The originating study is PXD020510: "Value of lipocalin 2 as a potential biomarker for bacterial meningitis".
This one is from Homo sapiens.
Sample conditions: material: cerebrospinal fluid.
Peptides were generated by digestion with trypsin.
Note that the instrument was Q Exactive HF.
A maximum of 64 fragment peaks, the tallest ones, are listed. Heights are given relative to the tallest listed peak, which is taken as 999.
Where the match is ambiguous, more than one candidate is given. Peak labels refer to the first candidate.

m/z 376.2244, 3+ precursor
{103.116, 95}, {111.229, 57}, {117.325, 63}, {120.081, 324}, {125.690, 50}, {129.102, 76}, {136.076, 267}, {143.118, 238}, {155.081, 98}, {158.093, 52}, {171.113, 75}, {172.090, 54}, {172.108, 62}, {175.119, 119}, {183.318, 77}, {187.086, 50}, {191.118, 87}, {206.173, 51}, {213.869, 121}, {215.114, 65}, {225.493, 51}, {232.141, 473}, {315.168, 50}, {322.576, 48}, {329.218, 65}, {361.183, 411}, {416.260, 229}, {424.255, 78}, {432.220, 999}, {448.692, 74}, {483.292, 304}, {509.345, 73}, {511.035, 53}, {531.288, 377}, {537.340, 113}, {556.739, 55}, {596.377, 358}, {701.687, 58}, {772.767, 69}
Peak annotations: y4 at 432.22, y2 at 232.14, y3 at 361.18, y5 at 531.29, b6 at 596.38, b5 at 483.29, int. GI-CO at 143.12, y1 at 175.12, int. PG at 155.08, int. GI at 171.11, b3 at 329.22, y2-NH3 at 215.11, y3-H2O 2+ at 172.09, y1-NH3 at 158.09
Suggested sequence: SKLPGIVAEGR, almost certain
PTMs: none
Chemical formula: C49H87N15O15
Share of listed intensity explained: 61%
Bonds covered: 7 of 10
From protein: Antithrombin-III (SERPINC1, P01008)
Position in protein: 381-391
Taxon: Homo sapiens
Measured neutral mass: 1125.651 Da